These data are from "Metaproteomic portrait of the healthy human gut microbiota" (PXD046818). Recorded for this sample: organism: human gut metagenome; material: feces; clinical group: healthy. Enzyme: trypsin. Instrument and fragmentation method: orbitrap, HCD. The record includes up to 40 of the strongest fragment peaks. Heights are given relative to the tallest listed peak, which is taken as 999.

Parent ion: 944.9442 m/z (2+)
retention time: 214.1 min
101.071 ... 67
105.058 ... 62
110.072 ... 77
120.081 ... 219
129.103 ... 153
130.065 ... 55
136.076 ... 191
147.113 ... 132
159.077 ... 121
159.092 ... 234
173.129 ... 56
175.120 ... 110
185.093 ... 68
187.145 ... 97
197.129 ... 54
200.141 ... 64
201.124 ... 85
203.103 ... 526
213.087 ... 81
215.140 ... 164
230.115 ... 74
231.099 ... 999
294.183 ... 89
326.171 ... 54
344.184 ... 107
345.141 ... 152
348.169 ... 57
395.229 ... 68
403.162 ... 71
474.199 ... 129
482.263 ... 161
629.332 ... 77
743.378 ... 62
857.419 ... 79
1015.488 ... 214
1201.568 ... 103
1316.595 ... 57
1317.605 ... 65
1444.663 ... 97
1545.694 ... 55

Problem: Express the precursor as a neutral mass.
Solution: Applying (m/z − 1.00728) × 2 yields 1887.874 Da.

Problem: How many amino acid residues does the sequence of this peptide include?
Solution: It has 17 residues.

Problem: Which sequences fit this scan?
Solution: TEITGADWGTNNFSTFK, probability 0.99

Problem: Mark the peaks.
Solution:
120.081	immonium F
129.103	y1-H2O
147.113	y1
159.077	int. TG
159.092	immonium W
187.145	int. IT-CO
197.129	int. IT-H2O
203.103	a2
213.087	b2-H2O
215.140	int. IT
230.115	int. TGA
231.099	b2
294.183	y2
326.171	b3-H2O
344.184	b3
345.141	int. TGAD
395.229	y3
482.263	y4
629.332	y5
743.378	y6
857.419	y7
1015.488	y9
1201.568	y10
1316.595	y11
1317.605	y11 iso1
1444.663	y13
1545.694	y14